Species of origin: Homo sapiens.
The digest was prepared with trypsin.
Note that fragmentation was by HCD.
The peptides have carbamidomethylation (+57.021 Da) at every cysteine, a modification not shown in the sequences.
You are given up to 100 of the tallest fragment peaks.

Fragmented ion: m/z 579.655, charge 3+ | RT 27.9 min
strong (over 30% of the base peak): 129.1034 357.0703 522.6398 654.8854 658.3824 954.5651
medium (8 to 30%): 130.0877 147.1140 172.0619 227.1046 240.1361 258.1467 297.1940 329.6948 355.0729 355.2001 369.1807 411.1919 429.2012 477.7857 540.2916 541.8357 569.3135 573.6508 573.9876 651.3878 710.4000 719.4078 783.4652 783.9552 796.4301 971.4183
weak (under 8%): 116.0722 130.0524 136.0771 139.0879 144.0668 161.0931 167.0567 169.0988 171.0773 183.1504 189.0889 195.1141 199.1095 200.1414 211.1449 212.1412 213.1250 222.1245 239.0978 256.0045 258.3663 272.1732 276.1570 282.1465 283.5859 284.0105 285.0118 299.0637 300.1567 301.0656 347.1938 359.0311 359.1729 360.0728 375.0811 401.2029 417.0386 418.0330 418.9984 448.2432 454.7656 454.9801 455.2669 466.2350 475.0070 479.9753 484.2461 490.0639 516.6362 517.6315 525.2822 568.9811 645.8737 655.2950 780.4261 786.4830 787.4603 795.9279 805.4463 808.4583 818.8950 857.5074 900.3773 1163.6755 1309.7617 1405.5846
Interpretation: [+42.0106]-EKEPEKPAKPLTAEK
Match confidence: 99%
Formula: C77H129N19O26
Monoisotopic mass: 1735.9356 Da
Matched intensity: 72%
Bond coverage: 12 of 14
Source protein: Stromal membrane-associated protein 1 (SMAP1, Q8IYB5)
Organism: Homo sapiens
Precursor neutral mass: 1735.943 Da
Residues the ladder does not order: P4-E5, P10-L11
Matched peaks: 129.1034 is y1-H2O, 130.0877 is y1-NH3, 144.0668 is a1, 147.1140 is y1, 169.0988 is int. PA, 172.0619 is b1, 183.1504 is int. PL-CO, 199.1095 is int. EP-CO, 200.1414 is int. AK, 211.1449 is int. PL, 227.1046 is int. EP, 258.1467 is y2-H2O, 276.1570 is y2, 282.1465 is b2-H2O, 297.1940 is int. KPA, 300.1567 is b2, 329.6948 is y6 2+, 347.1938 is y3, 355.2001 is int. KEP, 401.2029 is a3, 411.1919 is b3-H2O, 429.2012 is b3, 448.2432 is y4, 477.7857 is y9 2+, 484.2461 is int. KEPE, 522.6398 is y14 3+, 540.2916 is b9 2+, 541.8357 is y10 2+, 573.6508 is precursor-H2O 3+, 573.9876 is precursor-NH3 3+, 645.8737 is y12-H2O 2+, 651.3878 is int. PEKPAK, 654.8854 is y12 2+, 655.2950 is b5, 658.3824 is y6, 710.4000 is y13-H2O 2+, 719.4078 is y13 2+, 786.4830 is y7, 795.9279 is b14 2+, 857.5074 is y8, 954.5651 is y9